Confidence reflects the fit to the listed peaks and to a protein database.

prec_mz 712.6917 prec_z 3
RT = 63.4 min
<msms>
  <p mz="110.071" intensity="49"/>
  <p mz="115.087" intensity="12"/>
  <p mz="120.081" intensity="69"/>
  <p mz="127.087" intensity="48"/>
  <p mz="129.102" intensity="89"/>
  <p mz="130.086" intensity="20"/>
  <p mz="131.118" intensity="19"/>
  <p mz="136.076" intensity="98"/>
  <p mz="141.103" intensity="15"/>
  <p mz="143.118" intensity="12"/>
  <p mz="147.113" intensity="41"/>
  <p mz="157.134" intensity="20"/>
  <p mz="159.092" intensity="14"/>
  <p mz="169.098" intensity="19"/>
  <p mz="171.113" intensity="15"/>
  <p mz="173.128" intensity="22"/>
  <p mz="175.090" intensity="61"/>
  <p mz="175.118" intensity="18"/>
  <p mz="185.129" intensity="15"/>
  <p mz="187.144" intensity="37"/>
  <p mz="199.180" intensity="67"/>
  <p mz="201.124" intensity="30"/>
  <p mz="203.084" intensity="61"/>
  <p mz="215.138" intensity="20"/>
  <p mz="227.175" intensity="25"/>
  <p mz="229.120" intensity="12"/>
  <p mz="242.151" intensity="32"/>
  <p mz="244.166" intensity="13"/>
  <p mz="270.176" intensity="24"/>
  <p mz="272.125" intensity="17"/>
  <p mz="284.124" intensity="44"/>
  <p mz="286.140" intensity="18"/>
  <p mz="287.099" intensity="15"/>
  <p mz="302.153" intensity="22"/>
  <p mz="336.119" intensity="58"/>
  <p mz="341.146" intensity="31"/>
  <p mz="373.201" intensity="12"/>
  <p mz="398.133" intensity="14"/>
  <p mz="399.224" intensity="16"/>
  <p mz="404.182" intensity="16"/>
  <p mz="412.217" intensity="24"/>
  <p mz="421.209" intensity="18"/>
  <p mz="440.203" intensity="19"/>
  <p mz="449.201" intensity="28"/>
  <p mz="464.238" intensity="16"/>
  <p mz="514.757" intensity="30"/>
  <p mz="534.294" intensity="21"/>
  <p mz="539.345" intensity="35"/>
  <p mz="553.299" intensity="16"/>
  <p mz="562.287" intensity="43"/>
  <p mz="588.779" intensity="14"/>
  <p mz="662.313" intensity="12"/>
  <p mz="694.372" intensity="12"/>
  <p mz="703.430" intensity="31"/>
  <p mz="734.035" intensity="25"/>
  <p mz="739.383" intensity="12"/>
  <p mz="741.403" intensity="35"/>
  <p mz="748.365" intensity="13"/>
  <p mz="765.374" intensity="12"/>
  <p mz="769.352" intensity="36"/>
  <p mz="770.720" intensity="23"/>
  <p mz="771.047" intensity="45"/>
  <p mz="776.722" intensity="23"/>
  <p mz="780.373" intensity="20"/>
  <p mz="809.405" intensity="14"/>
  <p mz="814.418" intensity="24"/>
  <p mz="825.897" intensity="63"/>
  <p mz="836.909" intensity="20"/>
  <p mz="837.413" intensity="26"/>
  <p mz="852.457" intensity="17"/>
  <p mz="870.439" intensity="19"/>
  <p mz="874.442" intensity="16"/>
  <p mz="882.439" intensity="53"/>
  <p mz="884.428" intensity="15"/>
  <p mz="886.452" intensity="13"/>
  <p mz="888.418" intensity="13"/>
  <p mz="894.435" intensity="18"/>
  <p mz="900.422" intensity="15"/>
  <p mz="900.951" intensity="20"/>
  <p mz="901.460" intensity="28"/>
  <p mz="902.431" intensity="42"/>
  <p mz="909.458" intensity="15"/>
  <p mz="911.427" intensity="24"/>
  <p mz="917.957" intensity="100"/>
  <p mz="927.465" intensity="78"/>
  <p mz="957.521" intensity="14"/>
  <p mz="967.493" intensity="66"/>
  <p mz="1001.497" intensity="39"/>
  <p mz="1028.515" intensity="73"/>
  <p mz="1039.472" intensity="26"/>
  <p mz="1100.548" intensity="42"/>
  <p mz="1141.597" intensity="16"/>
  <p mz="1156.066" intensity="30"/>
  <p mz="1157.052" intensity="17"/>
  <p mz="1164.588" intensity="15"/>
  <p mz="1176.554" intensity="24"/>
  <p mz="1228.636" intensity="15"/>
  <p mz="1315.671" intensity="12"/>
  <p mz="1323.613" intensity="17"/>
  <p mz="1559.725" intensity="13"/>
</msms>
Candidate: AMVALIDVFHQYSGREGDK
Probability: 99%
Other candidates: none found
Calculated monoisotopic mass: 2135.0470 Da
Precursor mass error: +2.9 ppm
Matched intensity: 36%
Observed mass: 2135.053 Da
Labelled peaks: {"110.07": "Imm-H", "120.08": "Imm-F", "129.10": "y1-H2O", "130.09": "y1-NH3", "136.08": "Imm-Y", "147.11": "y1", "175.09": "a2", "203.08": "b2", "302.15": "b3", "588.78": "y10++", "662.31": "y11++", "748.37": "y7", "769.35": "y13++", "825.90": "y14++", "882.44": "y15++", "900.95": "b16-NH3++", "901.46": "b16-NH3++ 13C", "909.46": "b16++", "911.43": "y8", "917.96": "y16++", "967.49": "y17++", "1039.47": "y9", "1176.55": "y10", "1323.61": "y11"}

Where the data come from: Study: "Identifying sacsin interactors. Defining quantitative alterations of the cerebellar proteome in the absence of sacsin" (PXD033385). The study's record names Homo sapiens and Mus musculus. The proteins were cleaved with trypsin. Fragmentation type: HCD.